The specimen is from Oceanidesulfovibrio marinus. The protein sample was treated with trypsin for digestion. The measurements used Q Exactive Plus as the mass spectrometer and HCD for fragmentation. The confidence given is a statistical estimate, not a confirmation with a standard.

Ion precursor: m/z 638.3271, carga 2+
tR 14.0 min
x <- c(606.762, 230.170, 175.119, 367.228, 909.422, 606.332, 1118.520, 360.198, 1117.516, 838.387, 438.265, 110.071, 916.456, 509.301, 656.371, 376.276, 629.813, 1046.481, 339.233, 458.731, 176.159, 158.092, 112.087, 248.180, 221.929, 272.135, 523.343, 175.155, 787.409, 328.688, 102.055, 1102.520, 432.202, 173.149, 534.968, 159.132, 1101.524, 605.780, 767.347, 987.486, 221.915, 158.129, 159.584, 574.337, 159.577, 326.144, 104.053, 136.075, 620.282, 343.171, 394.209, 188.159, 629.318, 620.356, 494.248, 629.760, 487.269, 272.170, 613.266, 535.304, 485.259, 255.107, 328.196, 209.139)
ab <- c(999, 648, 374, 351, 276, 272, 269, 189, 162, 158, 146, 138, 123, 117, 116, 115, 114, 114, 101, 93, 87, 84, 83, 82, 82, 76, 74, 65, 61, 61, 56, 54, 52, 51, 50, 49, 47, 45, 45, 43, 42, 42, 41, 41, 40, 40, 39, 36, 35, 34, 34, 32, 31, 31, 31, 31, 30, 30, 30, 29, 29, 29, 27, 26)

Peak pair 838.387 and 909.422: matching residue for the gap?
The distance between the peaks is 71.035, which fits the residue mass of alanine (A), 71.037.

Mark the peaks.
y1 at 175.119, y3 at 360.198, y5 at 620.282, y6 at 767.347, y7 at 838.387, y8 at 909.422, b1 at 367.228, b2 at 438.265, b3 at 509.301, b4 at 656.371, b4 2+ at 328.688, b5 at 787.409, b5 2+ at 394.209, b6 at 916.456, b6 2+ at 458.731, b7 at 987.486, b7 2+ at 494.248, b8 at 1101.524, y1-NH3 at 158.092, y2-NH3 at 272.135, y3-NH3 at 343.171, a1 at 339.233, p-H2O 2+ at 629.318, p-NH3 2+ at 629.813, imm E at 102.055, imm M at 104.053, imm H at 110.071, imm R-NH3 at 112.087, whole tag at 230.170, b8 isotope at 1102.520

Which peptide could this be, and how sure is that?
{"(tmt)-HAAFMEANR": "99%"}